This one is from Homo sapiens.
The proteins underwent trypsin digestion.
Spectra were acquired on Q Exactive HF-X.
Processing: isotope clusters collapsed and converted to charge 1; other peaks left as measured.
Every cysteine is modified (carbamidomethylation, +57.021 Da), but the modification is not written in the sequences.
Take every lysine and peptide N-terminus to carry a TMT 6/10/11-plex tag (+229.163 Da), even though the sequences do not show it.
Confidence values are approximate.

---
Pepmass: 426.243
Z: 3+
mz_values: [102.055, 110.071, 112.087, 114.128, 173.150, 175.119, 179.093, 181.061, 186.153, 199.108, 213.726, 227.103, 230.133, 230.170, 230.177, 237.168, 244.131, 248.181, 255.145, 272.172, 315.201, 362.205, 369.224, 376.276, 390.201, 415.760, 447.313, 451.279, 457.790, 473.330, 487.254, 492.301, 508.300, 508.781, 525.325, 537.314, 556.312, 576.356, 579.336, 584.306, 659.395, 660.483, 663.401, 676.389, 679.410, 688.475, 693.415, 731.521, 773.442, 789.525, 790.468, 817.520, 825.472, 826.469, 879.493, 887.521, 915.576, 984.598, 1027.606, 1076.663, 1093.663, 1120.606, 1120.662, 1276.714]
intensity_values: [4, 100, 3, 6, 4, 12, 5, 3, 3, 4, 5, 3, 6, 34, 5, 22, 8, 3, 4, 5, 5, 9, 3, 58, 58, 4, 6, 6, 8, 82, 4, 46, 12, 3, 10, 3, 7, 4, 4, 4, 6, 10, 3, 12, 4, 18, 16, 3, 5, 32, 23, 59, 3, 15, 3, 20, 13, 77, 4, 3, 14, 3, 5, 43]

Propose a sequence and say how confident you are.
CPPPAPRPR
Certainty: 99%

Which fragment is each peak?
390.201 b1, 1276.714 p, 230.170 whole tag, 790.468 y7, 887.521 y8, 693.415 y6, 175.119 y1, 508.300 y4-NH3, 676.389 y6-NH3, 525.325 y4, 362.205 a1, 556.312 a3, 773.442 y7-NH3, 272.172 y2, 255.145 y2-NH3, 579.336 y5-NH3, 487.254 b2, 584.306 b3, 112.087 imm R-NH3

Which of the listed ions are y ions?
y1, y2, y4, y6, y7 and y8.